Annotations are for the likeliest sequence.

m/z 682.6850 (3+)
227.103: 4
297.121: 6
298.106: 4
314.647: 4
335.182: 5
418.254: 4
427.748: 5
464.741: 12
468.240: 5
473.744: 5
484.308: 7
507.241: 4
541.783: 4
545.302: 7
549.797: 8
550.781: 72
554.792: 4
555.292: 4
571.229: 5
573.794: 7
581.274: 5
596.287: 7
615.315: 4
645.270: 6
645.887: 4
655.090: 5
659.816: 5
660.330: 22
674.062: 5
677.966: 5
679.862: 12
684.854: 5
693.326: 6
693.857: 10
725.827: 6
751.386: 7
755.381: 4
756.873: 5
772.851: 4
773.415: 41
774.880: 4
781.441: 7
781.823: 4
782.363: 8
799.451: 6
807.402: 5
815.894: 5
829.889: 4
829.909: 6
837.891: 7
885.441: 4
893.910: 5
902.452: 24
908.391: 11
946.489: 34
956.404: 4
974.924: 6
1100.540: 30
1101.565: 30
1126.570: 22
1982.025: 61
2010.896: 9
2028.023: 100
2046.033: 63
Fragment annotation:
| m/z | ion |
|---|---|
| 550.781 | y(9)++ |
| 2046.033 | precursor |
| 773.415 | y(6) |
| 946.489 | b(8) |
| 1100.540 | y(9) |
| 902.452 | y(7) |
| 660.330 | y(5) |
| 1126.570 | b(10)-H2O |
| 464.741 | b(8)-H2O++ |
| 693.857 | b(12)++ |
| 484.308 | b(4) |
| 837.891 | y(14)-NH3++ |
| 781.441 | b(7)-H2O |
| 545.302 | y(4) |
| 751.386 | b(13)++ |
| 799.451 | b(7) |
| 473.744 | b(8)++ |
| 684.854 | b(12)-H2O++ |
| 772.851 | y(13)-H2O++ |
| 541.783 | y(9)-H2O++ |
| 885.441 | y(7)-NH3 |
ID: LKIELDSM(ox)PTEIDQIER
Chance of being right: 0.90
Modifications: oxidation on M8
Chemical formula: C87H148N22O32S
Explained intensity: 49%
From protein: Chaperone protein ClpB (clpB, B2UQD4)
Taxon: Akkermansia muciniphila
Neutral mass: 2045.033 Da
Order not shown by the fragments: L1-E4, L5-S7, P9-T10, Q14-R17

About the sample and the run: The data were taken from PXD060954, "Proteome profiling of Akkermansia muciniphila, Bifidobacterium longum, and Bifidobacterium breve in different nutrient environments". In terms of species, the sample is from Akkermansia muciniphila ATCC BAA-835. The study asks how glycans shape growth and protein expression of Akkermansia muciniphila, Bifidobacterium breve and Bifidobacterium longum in monoculture and pairwise co-culture. Cultures were grown anaerobically for 24 h in BHI base medium alone or with glucose + N-acetylglucosamine, mucin or arabinoxylan, with three biological replicates each, and analysed by label-free proteomics. Sample conditions: strain: ATCC BAA-835; treatment: monoculture; medium: BHI base medium; material: cell pellet; time: 24 h. Digestion of the proteins employed trypsin. The peptides were measured on timsTOF Pro.